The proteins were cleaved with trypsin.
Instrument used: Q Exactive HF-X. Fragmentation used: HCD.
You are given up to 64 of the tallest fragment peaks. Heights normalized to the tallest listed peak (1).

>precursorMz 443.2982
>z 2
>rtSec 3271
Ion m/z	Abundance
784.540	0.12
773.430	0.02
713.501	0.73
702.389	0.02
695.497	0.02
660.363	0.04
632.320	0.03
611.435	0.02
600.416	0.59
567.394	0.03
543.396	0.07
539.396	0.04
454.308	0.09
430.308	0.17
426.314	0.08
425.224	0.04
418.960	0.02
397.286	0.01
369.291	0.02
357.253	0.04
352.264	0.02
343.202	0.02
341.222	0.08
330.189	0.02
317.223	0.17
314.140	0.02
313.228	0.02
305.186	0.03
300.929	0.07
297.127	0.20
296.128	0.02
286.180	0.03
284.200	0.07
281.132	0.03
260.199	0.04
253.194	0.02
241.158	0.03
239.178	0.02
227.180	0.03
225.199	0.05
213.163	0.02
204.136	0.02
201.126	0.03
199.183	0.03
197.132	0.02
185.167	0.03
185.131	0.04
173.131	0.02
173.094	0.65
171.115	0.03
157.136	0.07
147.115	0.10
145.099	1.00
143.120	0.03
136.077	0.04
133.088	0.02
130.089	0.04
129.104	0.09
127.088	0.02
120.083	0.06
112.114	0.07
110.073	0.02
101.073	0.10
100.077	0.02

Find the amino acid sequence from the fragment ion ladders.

The uncharged mass of the precursor at m/z 443.2982 (2+) is 884.582 Da.

y series, read from the C-terminus, starting from water plus a proton (19.018):
y1 147.115: +128.097 = K
y2 260.199: +113.084 = L/I
y3 317.223: +57.024 = G
y4 430.308: +113.085 = L/I
y5 543.396: +113.088 = L/I
y6 600.416: +57.020 = G
y7 713.501: +113.085 = L/I
y8 784.540: +71.039 = A
Gap between the last y ion and the whole peptide (MH+): 101.05 = T

Stepping through the b ions from the N-terminus, beginning from a proton (1.007):
b2 173.094: +172.087 = a gap that could be A + T
b3 286.180: +113.086 = L/I
b4 343.202: +57.022 = G

matched_peptide = TALGILGLK; calculated_mass = 884.570 Da. Telling L from I takes more than these masses.

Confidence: 99%
Matched peaks: 129.10 -> y1-H2O, 130.09 -> y1-NH3, 143.12 -> LG-CO internal, 145.10 -> a2, 147.12 -> y1, 157.14 -> AL-CO internal, 171.12 -> LG internal, 173.09 -> b2, 185.13 -> AL internal, 199.18 -> IL-CO internal, 227.18 -> IL internal, 260.20 -> y2, 284.20 -> LGI internal, 286.18 -> b3, 317.22 -> y3, 341.22 -> GILG internal, 343.20 -> b4, 357.25 -> y7^2, 397.29 -> LGIL internal, 430.31 -> y4, 543.40 -> y5, 600.42 -> y6, 713.50 -> y7, 784.54 -> y8